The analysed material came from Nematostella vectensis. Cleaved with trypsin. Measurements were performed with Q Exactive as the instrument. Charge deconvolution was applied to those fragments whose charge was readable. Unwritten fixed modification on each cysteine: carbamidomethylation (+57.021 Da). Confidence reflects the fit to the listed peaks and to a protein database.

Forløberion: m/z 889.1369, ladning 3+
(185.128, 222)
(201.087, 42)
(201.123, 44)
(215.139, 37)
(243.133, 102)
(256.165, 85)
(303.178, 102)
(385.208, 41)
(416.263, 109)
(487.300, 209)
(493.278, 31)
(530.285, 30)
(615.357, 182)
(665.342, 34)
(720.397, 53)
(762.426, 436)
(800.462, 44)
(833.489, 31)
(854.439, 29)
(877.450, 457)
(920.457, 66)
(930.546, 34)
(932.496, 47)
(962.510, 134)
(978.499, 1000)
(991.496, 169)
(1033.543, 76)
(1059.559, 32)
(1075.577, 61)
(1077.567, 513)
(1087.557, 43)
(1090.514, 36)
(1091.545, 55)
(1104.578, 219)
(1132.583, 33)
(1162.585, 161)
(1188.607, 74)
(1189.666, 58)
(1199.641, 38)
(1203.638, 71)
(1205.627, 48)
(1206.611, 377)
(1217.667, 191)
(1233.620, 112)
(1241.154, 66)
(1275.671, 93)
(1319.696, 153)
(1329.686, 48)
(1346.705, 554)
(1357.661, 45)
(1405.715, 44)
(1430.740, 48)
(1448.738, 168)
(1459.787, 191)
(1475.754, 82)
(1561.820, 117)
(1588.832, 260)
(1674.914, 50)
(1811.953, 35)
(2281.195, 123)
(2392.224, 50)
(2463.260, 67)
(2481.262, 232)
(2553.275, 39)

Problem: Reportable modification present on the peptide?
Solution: No modification to report.

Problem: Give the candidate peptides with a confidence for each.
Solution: LAAENQNLHLLELEVTDFQAIQR
Confidence: secure

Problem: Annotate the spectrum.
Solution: b2 185.128 | int(AE) 201.087 | int(VT) 201.123 | int(LE-CO) 215.139 | int(LE) 243.133 | b3 256.165 | y2 303.178 | b4 385.208 | y3 416.263 | y4 487.300 | int(HLLE) 493.278 | y9-H2O++ 530.285 | y5 615.357 | b12-NH3++ 665.342 | y6 762.426 | b8 854.439 | y7 877.450 | y8 978.499 | b9 991.496 | y9-H2O 1059.559 | y9 1077.567 | b10-NH3 1087.557 | b10 1104.578 | y19-NH3++ 1132.583 | y10-H2O 1188.607 | a11 1189.666 | y20++ 1205.627 | y10 1206.611 | b11 1217.667 | y11 1319.696 | b12-NH3 1329.686 | b12 1346.705 | y12 1448.738 | b13 1459.787 | y13 1561.820 | b14 1588.832 | y14 1674.914 | y15 1811.953 | y19 2281.195 | y20-H2O 2392.224 | y21-H2O 2463.260 | y21 2481.262

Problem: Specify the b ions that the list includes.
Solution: b2, b3, b4, b8, b9, b10, b11, b12, b13 and b14.

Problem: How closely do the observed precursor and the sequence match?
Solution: The computed m/z is 889.1363; the error is therefore +0.7 ppm.

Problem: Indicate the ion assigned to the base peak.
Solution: The ion y8 gives the peak at m/z 978.499; it corresponds to the last 8 residues (TDFQAIQR), charge 1+.

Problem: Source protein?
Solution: C-factor (NEMVEDRAFT_v1g139364, A7SZQ6), residues 53 to 75 (shared; other genes: 4).